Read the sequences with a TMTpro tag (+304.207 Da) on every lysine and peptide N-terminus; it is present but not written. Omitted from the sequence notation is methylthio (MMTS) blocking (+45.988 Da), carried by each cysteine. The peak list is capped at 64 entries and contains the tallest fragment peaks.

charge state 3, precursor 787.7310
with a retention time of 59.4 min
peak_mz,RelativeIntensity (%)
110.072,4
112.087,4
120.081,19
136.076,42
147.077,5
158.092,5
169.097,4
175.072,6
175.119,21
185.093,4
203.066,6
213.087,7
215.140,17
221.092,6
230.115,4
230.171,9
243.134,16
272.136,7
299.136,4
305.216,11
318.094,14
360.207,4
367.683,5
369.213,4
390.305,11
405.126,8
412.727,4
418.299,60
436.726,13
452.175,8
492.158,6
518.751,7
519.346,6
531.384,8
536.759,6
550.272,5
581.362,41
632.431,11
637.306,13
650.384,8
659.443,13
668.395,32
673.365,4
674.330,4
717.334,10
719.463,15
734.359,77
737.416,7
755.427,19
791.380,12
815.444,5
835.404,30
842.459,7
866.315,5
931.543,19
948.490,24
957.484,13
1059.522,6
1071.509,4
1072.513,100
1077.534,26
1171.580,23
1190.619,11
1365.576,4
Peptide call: LYSSSDDVIELTPSNFNR
Assignment confidence: very high, 99%
Chemical formula: C97[13C]7H162N24[15N]2O36
Theoretical neutral mass: 2360.1821 Da
Precursor error: -4.6 ppm
Intensity explained: 78%
Bonds covered: 15 of 17
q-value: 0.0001
Source protein: Protein disulfide-isomerase A6 (PDIA6, Q15084)
Species: Homo sapiens
Neutral mass: 2360.171 Da
Cleavage: one end was not made by the enzyme
Annotated peaks: 175.119 -> y1 | 550.272 -> y4 | 637.306 -> y5 | 734.359 -> y6 | 367.683 -> y6++ | 835.404 -> y7 | 948.490 -> y8 | 1077.534 -> y9 | 1190.619 -> y10 | 418.299 -> b1 | 581.362 -> b2 | 668.395 -> b3 | 755.427 -> b4 | 842.459 -> b5 | 957.484 -> b6 | 1072.513 -> b7 | 1171.580 -> b8 | 158.092 -> y1-NH3 | 272.136 -> y2-NH3 | 717.334 -> y6-NH3 | 1059.522 -> y9-H2O | 650.384 -> b3-H2O | 737.416 -> b4-H2O | 390.305 -> a1 | 147.077 -> SS-CO internal | 175.072 -> SS internal | 185.093 -> PS internal | 203.066 -> SD internal | 215.140 -> LT internal | 243.134 -> IE internal | 299.136 -> PSN internal | 318.094 -> SDD internal | 405.126 -> SSDD internal | 112.087 -> imm R-NH3 | 120.081 -> imm F | 136.076 -> imm Y | 305.216 -> whole tag

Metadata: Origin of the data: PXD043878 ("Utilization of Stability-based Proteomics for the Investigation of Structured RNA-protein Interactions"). The sample is from Homo sapiens. The sample: strain: LNCaP; material: nuclear lysate. The digest was prepared with trypsin. Note that the data were acquired on Orbitrap Exploris 480 with HCD fragmentation.